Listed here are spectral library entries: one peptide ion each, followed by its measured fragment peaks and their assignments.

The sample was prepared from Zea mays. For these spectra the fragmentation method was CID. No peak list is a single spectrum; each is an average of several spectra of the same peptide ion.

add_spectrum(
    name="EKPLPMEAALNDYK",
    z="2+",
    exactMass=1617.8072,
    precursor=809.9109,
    peaks=[(240.130,29,"b2-H2O"),(258.139,9,"b2"),(310.170,25,"y2"),(355.191,7,"b3"),(367.227,12),(371.221,10),(425.196,7,"y3"),(440.279,8,"a4"),(450.263,20,"b4-H2O"),(451.256,10),(468.274,61,"b4"),(539.238,13,"y4"),(576.264,57,"y10++"),(632.805,7,"y11++"),(652.321,10,"y5"),(672.841,34),(681.331,100,"y12++"),(710.340,6),(723.357,13,"y6"),(745.377,19,"y13++"),(794.392,18,"y7"),(800.894,100,"parent-H2O++"),(825.406,7,"b7"),(842.359,10),(923.434,15,"y8"),(967.477,4,"b9"),(1054.475,11,"y9"),(1080.563,5,"b10"),(1151.524,92,"y10"),(1264.610,7,"y11"),(1309.630,11,"b12"),(1361.659,38,"y12")]
)
Confidence: 99%